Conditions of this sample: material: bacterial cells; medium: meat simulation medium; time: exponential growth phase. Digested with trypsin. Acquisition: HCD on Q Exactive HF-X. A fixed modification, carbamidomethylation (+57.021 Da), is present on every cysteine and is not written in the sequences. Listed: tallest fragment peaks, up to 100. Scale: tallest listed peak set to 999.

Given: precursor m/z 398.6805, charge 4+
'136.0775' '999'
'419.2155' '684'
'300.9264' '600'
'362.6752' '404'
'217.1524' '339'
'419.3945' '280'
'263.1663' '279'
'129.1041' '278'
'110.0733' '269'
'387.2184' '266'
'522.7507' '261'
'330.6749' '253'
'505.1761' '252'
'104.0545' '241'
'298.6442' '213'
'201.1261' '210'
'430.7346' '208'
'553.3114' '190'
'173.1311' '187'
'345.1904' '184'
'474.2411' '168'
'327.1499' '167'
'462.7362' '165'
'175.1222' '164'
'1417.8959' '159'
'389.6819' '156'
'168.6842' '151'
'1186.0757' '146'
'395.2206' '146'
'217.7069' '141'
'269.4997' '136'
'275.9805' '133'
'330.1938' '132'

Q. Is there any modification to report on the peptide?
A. Yes. Modification(s): oxidation on M1 and oxidation on M13.

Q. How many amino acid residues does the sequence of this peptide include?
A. Number of residues: 14.

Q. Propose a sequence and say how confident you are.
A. M(+15.99)GEGNYSLAGHHM(+15.99)R (confidence 99%)

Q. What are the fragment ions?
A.
  175.12 y1+
  298.64 y4++
  327.15 y5++
  362.68 y6++
  419.22 y7++
  462.74 y8++
  505.18 b5+
  395.22 y3-CH4SO+
  330.67 y6-CH4SO++
  387.22 y7-CH4SO++
  430.73 y8-CH4SO++
  173.13 internal SL-CO
  201.13 internal SL
  104.05 M immonium
  110.07 H immonium
  136.08 Y immonium

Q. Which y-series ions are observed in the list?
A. y1, y4, y5, y6, y7 and y8.

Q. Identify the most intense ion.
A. It is Y immonium at m/z 136.0775: the immonium ion of tyrosine.

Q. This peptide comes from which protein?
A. Class A sortase (CNY62_08550, A0A1D2LW14, Brochothrix thermosphacta), residues 126 to 139; it is shared, with other genes numbering 1.